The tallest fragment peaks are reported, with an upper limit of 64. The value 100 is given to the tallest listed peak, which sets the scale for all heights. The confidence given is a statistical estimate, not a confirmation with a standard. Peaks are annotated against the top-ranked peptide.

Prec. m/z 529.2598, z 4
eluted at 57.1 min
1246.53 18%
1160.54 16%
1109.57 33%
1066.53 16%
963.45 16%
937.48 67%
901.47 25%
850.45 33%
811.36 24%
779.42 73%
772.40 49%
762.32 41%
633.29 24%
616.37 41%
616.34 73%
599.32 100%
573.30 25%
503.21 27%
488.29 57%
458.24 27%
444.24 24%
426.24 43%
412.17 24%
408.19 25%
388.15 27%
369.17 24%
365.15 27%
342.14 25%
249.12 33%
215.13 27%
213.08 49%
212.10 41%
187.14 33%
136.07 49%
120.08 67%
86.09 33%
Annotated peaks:
- y4, 488.29
- y5, 616.34
- y6, 779.42
- y7, 850.45
- y8, 937.48
- y9, 1066.53
- b4, 444.24
- b5, 573.30
- b7, 772.40
- y5-NH3, 599.32
- b4-H2O, 426.24
- b10-NH3, 1160.54
- a2, 187.14
- imm(L/I), 86.09
- imm(F), 120.08
- imm(Y), 136.07
Possible identities: {"TLQTEAQEFESAYQNNLK": "fairly confident"}
PTMs: none; Formula: C91H140N24O34; Calculated mass: 2112.9964 Da; Share of listed intensity explained: 57%; Bonds covered: 9 of 17; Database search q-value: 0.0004; Precursor neutral mass: 2113.010 Da; Order not shown by the fragments: T1-T4, A6-Q7, E8-F9, N15-K18

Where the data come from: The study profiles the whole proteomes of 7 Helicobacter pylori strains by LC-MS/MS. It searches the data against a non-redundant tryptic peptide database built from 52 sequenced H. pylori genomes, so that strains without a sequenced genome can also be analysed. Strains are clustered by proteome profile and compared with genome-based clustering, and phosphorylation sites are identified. Sample conditions: organism: Helicobacter pylori. Digestion of the proteins employed trypsin.